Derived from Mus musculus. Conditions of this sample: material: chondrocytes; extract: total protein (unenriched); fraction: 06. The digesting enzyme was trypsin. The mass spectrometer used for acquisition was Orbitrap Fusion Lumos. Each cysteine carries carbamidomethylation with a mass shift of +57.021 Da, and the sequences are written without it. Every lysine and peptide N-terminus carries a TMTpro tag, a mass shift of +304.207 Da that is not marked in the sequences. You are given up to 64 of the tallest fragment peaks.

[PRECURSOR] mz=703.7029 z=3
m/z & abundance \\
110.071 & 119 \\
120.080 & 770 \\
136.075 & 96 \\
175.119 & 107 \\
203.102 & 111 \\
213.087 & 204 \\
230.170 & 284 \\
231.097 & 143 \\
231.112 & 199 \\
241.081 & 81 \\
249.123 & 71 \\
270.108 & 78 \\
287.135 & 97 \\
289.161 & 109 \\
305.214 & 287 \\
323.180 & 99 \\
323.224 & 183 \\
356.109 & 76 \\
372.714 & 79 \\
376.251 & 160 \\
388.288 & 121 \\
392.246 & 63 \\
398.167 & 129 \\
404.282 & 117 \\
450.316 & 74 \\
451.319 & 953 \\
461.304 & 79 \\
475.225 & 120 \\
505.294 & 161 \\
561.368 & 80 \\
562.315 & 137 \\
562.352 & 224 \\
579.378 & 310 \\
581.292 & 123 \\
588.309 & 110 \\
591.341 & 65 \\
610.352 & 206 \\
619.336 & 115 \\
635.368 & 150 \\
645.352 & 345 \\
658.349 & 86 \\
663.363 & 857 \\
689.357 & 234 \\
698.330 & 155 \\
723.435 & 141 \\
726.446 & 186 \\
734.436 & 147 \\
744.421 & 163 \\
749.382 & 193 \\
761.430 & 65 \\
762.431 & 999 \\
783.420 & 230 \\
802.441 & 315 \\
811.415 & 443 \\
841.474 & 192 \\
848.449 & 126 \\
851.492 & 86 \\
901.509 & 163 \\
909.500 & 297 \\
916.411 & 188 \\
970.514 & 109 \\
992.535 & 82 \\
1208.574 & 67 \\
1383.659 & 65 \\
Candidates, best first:
#1 AEGTVFTEEDFQK (confidence 0.99)
Elemental formula: C82[13C]14H147N17[15N]4O31
Calculated monoisotopic mass: 2108.0923 Da
Precursor error: -2.6 ppm
Matched intensity: 59%
From protein: Active regulator of SIRT1 (Rps19bp1, Q8C6B9)
Taxon: Mus musculus
Fragment assignments: 120.080 -> immonium F, 203.102 -> int TE-CO, 213.087 -> int TE-H2O, 231.097 -> int TE, 231.112 -> int FT-H2O, 249.123 -> int FT, 305.214 -> tag ion, 376.251 -> b1, 451.319 -> y1, 505.294 -> b2, 561.368 -> y2-H2O, 562.315 -> b3, 562.352 -> y2-NH3, 579.378 -> y2, 635.368 -> a4, 645.352 -> b4-H2O, 663.363 -> b4, 726.446 -> y3, 734.436 -> a5, 744.421 -> b5-H2O, 762.431 -> b5, 841.474 -> y4, 909.500 -> b6, 970.514 -> y5, 992.535 -> b7-H2O, 1383.659 -> b10
Likely interfering peptide: FSALQQTLPAENTDNR, 3+, precursor 703.70. Ions: 175.119 -> y1, 289.161 -> y2, 610.352 -> b3, 723.435 -> b4, 851.492 -> b5, 916.411 -> y8